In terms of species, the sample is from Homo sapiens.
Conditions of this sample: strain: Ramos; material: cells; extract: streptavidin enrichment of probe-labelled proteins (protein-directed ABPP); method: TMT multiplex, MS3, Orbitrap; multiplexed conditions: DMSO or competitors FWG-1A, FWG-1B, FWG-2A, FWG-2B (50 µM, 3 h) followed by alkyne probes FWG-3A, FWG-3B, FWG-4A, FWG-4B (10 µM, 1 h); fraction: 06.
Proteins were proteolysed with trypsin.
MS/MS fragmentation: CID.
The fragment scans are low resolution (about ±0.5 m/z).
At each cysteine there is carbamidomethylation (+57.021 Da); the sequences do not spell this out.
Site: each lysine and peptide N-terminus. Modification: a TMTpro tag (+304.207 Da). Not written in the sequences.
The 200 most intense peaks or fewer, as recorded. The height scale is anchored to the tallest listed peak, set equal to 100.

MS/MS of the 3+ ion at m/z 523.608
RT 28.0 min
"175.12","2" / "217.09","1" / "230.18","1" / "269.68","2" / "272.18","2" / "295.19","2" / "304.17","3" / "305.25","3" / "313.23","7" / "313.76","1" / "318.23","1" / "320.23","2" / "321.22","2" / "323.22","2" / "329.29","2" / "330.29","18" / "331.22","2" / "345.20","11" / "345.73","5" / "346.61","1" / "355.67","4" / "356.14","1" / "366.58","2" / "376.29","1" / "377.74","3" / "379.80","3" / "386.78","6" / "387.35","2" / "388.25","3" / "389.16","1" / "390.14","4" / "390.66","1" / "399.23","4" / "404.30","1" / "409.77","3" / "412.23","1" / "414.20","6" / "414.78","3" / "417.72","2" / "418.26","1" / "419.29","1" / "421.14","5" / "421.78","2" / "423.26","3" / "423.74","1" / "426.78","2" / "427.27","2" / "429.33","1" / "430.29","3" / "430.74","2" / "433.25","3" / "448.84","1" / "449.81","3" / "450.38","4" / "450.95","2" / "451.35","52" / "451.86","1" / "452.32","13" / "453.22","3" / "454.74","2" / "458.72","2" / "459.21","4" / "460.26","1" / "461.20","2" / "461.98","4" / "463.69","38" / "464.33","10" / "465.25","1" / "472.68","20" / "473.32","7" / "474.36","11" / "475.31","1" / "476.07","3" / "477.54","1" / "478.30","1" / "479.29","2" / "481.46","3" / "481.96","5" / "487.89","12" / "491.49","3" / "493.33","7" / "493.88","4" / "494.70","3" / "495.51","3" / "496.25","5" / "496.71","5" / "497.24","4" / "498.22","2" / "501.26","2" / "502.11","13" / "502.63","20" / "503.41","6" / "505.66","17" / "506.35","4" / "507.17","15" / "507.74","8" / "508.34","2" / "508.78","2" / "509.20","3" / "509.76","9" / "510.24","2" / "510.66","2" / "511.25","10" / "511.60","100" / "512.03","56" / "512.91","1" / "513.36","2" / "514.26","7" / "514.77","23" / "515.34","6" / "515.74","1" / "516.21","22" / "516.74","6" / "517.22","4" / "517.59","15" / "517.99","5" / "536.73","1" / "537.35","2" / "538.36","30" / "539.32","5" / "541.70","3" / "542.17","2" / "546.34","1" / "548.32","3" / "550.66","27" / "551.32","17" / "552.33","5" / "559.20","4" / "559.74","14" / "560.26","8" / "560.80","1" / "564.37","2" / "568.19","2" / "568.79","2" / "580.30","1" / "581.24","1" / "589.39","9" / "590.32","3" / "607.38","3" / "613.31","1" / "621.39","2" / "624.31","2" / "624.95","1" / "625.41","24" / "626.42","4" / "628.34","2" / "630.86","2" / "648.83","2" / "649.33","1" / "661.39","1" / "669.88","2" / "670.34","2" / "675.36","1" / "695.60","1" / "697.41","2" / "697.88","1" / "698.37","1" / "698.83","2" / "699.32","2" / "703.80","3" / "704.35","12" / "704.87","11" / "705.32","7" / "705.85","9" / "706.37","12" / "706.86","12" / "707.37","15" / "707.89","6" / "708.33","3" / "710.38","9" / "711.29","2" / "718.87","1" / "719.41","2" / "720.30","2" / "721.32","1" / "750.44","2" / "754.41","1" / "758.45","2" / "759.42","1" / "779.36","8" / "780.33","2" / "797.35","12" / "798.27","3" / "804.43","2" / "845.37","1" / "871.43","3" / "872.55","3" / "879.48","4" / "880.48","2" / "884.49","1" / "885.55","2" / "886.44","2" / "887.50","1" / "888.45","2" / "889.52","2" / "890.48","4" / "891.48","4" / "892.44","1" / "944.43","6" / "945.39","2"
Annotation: y1 +K (451.35) | y2 +S (538.36) | y3 +S (625.41) | b3 +M[+15.9949]EE (710.38) | b4 +S (797.35) | b5 +F (944.43) | b5++ (472.68) | b6++ +S (516.21) | b4-H2O (779.36) | b5-H2O++ (463.69) | b7++ or y7++ (559.74) | p-H2O+++ (517.59) | y2 13C (539.32) | y3 13C (626.42) | b3 13C (711.29) | b4-H2O 13C (780.33) | b4 13C (798.27) | b5 13C (945.39)
Potential peptides:
1) M[+15.9949]EESFSSK [firm, 99%]
Molecular formula: C55[13C]14H111N11[15N]4O23S
Matched intensity: 23%
Bond coverage: 5 of 7
Source protein: Lamina-associated polypeptide 2, isoforms beta/gamma (TMPO, P42167)
Order not fixed by the main ion series: M1-E3